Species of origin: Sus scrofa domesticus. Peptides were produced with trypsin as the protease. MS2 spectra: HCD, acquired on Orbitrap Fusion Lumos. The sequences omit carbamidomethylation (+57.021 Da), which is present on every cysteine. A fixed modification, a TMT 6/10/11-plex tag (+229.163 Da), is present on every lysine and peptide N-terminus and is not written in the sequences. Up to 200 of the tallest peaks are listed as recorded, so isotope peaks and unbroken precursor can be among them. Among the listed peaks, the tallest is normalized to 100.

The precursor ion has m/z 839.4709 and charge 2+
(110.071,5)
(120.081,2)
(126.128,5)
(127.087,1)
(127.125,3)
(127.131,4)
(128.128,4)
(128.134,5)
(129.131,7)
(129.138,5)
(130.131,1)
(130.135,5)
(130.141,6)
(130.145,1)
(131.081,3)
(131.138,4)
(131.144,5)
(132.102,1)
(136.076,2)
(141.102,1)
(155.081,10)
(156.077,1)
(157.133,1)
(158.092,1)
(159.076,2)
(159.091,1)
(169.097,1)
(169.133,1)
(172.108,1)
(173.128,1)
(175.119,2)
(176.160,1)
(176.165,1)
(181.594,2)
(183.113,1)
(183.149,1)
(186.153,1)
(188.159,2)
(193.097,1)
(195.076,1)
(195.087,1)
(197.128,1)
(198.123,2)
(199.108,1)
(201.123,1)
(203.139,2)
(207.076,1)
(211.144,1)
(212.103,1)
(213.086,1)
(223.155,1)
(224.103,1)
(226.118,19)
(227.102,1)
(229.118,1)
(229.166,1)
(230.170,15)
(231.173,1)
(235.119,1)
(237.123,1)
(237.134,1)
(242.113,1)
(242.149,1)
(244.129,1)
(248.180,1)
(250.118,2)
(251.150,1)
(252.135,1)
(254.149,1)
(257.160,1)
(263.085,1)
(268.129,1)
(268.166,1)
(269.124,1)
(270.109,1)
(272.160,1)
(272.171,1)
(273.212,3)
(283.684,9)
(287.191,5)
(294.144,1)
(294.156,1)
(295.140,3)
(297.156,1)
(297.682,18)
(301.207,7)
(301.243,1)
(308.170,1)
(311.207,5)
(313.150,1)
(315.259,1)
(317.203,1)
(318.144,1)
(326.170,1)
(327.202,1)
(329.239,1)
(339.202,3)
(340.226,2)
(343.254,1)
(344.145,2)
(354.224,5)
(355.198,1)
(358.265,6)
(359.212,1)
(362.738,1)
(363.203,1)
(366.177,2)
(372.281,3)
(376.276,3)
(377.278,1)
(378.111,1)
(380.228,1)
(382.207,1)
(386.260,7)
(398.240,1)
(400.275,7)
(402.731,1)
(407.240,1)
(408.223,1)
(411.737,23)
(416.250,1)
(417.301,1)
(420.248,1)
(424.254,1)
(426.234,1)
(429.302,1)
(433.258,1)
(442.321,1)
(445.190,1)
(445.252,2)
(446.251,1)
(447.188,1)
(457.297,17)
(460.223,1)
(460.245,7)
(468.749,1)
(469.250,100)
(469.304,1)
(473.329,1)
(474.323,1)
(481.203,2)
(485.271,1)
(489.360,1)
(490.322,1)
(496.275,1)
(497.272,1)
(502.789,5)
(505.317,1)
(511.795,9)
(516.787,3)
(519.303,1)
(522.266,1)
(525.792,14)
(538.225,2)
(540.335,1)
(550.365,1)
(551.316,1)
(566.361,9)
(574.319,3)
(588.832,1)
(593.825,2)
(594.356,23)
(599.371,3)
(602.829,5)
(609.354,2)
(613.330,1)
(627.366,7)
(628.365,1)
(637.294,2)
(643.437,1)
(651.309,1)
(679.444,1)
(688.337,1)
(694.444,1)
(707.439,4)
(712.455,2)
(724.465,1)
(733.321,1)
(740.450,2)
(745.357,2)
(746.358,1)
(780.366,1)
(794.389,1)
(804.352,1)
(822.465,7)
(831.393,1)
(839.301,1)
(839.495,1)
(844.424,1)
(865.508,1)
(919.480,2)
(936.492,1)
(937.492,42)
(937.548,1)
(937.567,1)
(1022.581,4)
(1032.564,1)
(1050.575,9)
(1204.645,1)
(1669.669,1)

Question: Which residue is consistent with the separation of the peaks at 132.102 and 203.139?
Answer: Here the gap is 71.037, a match for alanine (A) with its residue mass of 71.037.

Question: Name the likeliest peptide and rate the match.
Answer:
  AVGHLDDLPGALSAL (99%)

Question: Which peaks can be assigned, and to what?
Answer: imm(H) 110.071 | tag reporter 126.128 | internal-PG-CO 127.087 | tag reporter 127.125 | tag reporter 127.131 | tag reporter 128.128 | tag reporter 128.134 | tag reporter 129.131 | tag reporter 129.138 | tag reporter 130.131 | tag reporter 130.135 | tag reporter 130.141 | tag reporter 130.145 | internal-SA-CO 131.081 | tag reporter 131.138 | tag reporter 131.144 | y1 132.102 | internal-PG 155.081 | internal-SA 159.076 | internal-LS-CO 173.128 | internal-LS-H2O 183.113 | internal-LP-CO 183.149 | internal-GH 195.087 | internal-LS 201.123 | y2 203.139 | internal-LP 211.144 | internal-HL-CO 223.155 | internal-PGA 226.118 | internal-LD 229.118 | cleaved tag 230.170 | cleaved tag isotope 231.173 | internal-GAL 242.149 | internal-HL 251.150 | internal-LPG 268.166 | y3-H2O 272.160 | a1 273.212 | internal-VGH 294.156 | b1 301.207 | internal-GHL 308.170 | internal-DLP 326.170 | internal-LPGA 339.202 | internal-LDD 344.145 | internal-HLD 366.177 | a2 372.281 | b2 400.275 | internal-VGHL 407.240 | internal-PGALS 426.234 | a3 429.302 | b3 457.297 | b7-H2O^2 460.245 | b7^2 469.250 | internal-HLDD 481.203 | internal-PGALSA 497.272 | b8-H2O^2 516.787 | b8^2 525.792 | a4 566.361 | b9^2 574.319 | b10-H2O^2 593.825 | b4 594.356 | b10^2 602.829 | a5 679.444 | b5 707.439 | b6 822.465 | b7-H2O 919.480 | b7 937.492 | a8 1022.581 | b8-H2O 1032.564 | b8 1050.575 | b10 1204.645

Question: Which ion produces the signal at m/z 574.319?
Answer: The ion b9^2 accounts for m/z 574.319: the first 9 residues (AVGHLDDLP), charge 2+.

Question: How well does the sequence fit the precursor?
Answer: Calc. m/z 839.4723, error -1.7 ppm.